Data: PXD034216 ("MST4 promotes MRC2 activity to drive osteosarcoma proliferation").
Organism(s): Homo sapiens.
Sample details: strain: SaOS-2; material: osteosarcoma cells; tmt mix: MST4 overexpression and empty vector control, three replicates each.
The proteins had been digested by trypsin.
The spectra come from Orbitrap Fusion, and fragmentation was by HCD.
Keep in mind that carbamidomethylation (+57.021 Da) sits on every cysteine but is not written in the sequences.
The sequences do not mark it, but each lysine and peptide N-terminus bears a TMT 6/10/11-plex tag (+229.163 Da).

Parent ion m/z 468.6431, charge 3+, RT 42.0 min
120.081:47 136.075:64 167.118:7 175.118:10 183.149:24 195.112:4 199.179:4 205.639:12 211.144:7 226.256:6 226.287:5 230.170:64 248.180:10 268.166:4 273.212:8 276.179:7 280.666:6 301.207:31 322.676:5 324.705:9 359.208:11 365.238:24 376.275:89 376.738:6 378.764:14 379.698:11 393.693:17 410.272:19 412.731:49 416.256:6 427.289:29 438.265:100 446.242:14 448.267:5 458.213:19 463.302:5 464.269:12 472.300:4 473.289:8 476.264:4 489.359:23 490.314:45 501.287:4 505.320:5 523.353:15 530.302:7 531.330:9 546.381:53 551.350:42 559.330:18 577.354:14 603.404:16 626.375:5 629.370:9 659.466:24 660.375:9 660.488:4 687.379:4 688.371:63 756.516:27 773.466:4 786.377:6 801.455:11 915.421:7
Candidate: AHIPPLGLK (prob. 99%)
Elemental formula: C61[13C]8H116N14[15N]2O14 | Theoretical neutral mass: 1402.9066 Da | Mass error: +0.6 ppm | Bonds covered: 8 of 8 | Protein match: Alpha-mannosidase 2 (MAN2A1, Q16706) | Protein positions: 708-716
Ion assignments:
120.081 47 unassigned
136.075 64 unassigned
167.118 7 internal PP-CO
175.118 10 unassigned
183.149 24 internal IP-CO
195.112 4 internal PP
199.179 4 unassigned
205.639 12 unassigned
211.144 7 internal IP
226.256 6 unassigned
226.287 5 unassigned
230.170 64 whole tag
248.180 10 unassigned
268.166 4 internal PLG
273.212 8 a(1)
276.179 7 b(3)++
280.666 6 unassigned
301.207 31 b(1)
322.676 5 unassigned
324.705 9 b(4)++
359.208 11 unassigned
365.238 24 unassigned
376.275 89 y(1)
376.738 6 unassigned
378.764 14 y(5)++
379.698 11 unassigned
393.693 17 unassigned
410.272 19 a(2)
412.731 49 unassigned
416.256 6 unassigned
427.289 29 y(6)++
438.265 100 b(2)
446.242 14 unassigned
448.267 5 unassigned
458.213 19 unassigned
463.302 5 unassigned
464.269 12 unassigned
472.300 4 unassigned
473.289 8 unassigned
476.264 4 unassigned
489.359 23 y(2)
490.314 45 unassigned
501.287 4 unassigned
505.320 5 unassigned
523.353 15 a(3)
530.302 7 unassigned
531.330 9 unassigned
546.381 53 y(3)
551.350 42 b(3)
559.330 18 unassigned
577.354 14 unassigned
603.404 16 unassigned
626.375 5 unassigned
629.370 9 unassigned
659.466 24 y(4)
660.375 9 unassigned
660.488 4 unassigned
687.379 4 unassigned
688.371 63 unassigned
756.516 27 y(5)
773.466 4 unassigned
786.377 6 unassigned
801.455 11 unassigned
915.421 7 unassigned